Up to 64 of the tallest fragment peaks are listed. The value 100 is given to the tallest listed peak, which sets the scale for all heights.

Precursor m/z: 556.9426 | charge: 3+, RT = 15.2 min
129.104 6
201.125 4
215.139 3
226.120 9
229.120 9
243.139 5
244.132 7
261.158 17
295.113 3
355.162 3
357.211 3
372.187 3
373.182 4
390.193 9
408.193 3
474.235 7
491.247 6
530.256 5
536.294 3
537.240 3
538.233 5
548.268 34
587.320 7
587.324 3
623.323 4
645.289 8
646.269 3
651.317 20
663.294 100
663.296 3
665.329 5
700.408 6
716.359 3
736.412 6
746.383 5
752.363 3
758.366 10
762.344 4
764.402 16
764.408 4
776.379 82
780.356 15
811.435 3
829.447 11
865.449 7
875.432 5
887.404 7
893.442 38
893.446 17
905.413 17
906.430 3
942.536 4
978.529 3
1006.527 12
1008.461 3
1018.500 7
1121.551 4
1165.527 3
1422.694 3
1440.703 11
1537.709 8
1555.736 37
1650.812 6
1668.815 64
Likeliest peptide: IDKFM[+15.9949]LELDGTENK, high
Mods: oxidation on M5
Elemental formula: C72H117N17O26S
Explained intensity: 83%
Bond coverage: 12 of 13
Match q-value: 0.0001
Annotated peaks: {"y2": 261.16, "y3": 390.19, "y4": 491.25, "y5": 548.27, "y6": 663.29, "y7": 776.38, "y8": 905.41, "y9": 1018.50, "y10": 1165.53, "y12": 1440.70, "y13": 1555.74, "b2": 229.12, "b3": 357.21, "b5": 651.32, "b6": 764.40, "b7": 893.44, "b8": 1006.53, "b9": 1121.55, "y1-H2O": 129.10, "y2-NH3": 244.13, "y3-H2O": 372.19, "y5-H2O": 530.26, "y6-H2O": 645.29, "y6-NH3": 646.27, "y7-H2O": 758.37, "y8-H2O": 887.40, "y12-H2O": 1422.69, "y13-H2O": 1537.71, "b5-CH4SO": 587.32, "b6-H2O": 746.38, "b7-CH4SO": 829.45, "b7-H2O": 875.43, "a2": 201.13, "a5": 623.32, "a7": 865.45, "a8": 978.53, "parent": 1668.82, "internal FM[+15.9949]": 295.11, "internal FM[+15.9949]L": 408.19, "internal FM[+15.9949]LE": 537.24, "internal DKFM[+15.9949]": 538.23}

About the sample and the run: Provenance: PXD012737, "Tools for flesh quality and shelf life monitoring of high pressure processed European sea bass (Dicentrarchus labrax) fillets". The sample was prepared from Dicentrarchus labrax. Conditions of this sample: run type: pooled QC. The proteins had been digested by trypsin. Instrument = TripleTOF 5600.